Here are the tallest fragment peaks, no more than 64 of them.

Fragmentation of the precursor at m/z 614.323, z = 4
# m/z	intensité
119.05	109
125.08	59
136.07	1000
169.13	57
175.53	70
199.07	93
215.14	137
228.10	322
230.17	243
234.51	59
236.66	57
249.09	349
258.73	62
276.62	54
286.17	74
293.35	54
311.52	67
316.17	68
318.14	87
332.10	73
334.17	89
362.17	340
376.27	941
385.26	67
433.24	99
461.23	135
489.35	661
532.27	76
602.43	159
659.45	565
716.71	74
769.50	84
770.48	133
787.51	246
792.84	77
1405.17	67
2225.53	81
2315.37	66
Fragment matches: [(136.07, "Imm-Y"), (215.14, "int(TL)"), (230.17, "intact tag"), (249.09, "b2"), (286.17, "int(TLA)"), (332.10, "int(SED)"), (334.17, "a3"), (362.17, "b3"), (376.27, "y1"), (433.24, "a4"), (461.23, "b4"), (489.35, "y2"), (532.27, "b5"), (602.43, "y3"), (659.45, "y4"), (770.48, "y5-NH3"), (787.51, "y5")]
First choice: M(+15.99)TLVASEDYGDTLAAIQGLLK(+229.16)
Match confidence: probable
Alternatives: none
Modified residues: oxidation on M1 and a TMT 6/10/11-plex tag on K21 | Formula: C105[13C]4H181N24[15N]O36S | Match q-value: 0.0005 | Measured neutral mass: 2453.263 Da | Residues the ladder does not order: M1-T2, S6-I16

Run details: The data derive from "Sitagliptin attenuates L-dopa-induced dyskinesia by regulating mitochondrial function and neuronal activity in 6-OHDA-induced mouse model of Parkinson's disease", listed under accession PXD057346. The sample material stems from Mus musculus. Experimental condition: run type: fraction series; material: striatum; mixed conditions: vehicle + L-dopa and sitagliptin + L-dopa; fraction: fraction 03. The protease used was trypsin. The instrument in this experiment was Orbitrap Exploris 240; ions were fragmented by HCD.